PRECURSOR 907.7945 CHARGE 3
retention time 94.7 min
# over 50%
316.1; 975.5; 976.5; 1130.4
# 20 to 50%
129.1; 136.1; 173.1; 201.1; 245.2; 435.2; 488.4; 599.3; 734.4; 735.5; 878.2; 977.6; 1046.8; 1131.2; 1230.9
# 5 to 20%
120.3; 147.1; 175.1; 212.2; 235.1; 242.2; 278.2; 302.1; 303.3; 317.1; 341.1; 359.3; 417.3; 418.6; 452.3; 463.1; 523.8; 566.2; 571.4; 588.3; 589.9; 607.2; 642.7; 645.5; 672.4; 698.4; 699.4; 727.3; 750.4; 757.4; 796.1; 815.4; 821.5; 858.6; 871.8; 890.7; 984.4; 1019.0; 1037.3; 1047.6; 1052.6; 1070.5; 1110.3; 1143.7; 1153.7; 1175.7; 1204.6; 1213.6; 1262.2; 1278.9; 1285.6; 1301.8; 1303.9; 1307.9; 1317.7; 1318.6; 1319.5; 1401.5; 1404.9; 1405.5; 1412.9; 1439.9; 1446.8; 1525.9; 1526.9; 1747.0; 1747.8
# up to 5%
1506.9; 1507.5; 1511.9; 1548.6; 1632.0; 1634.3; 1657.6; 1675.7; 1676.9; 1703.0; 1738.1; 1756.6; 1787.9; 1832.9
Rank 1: AEDFPNLFRQVQTEAPGSPIFVMK
Probability correct: 99%
Formula: C124H189N31O36S; Calculated monoisotopic mass: 2720.3632 Da; Precursor mass error: -0.6 ppm; Bond coverage: 13 of 23; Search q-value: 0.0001; Protein: acetyl-CoA carboxylase (LOC108715603, A0A1L8HZX3); Position in protein: 430-453; Organism: Xenopus laevis; Observed mass: 2720.362 Da
Marked peaks:
| m/z | ion |
|---|---|
| 147.1 | y1 |
| 278.2 | y2 |
| 734.4 | y6 |
| 821.5 | y7 |
| 975.5 | y9 |
| 488.4 | y9^2+ |
| 523.8 | y10^2+ |
| 1175.7 | y11 |
| 588.3 | y11^2+ |
| 1404.9 | y13 |
| 1632.0 | y15 |
| 1787.9 | y16 |
| 1130.4 | y20^2+ |
| 201.1 | b2 |
| 316.1 | b3 |
| 463.1 | b4 |
| 1317.7 | b11 |
| 1675.7 | b14 |
| 1747.0 | b15 |
| 129.1 | y1-H2O |
| 1213.6 | b22-H2O^2+ |
| 173.1 | a2 |
| 435.2 | a4 |
| 976.5 | y9 isotope |
| 1318.6 | b11 isotope |
| 1747.8 | b15 isotope |

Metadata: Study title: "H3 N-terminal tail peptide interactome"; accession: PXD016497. The biological source of the sample is Xenopus laevis. Conditions of this sample: material: egg extract; extract: biotinylated H3.3 N-terminal tail peptide pull-down, streptavidin beads. Protease for the digest: trypsin. Fragmentation was carried out by HCD, with Orbitrap Fusion as the instrument. Low-resolution MS/MS; allow 0.5 m/z on fragment masses.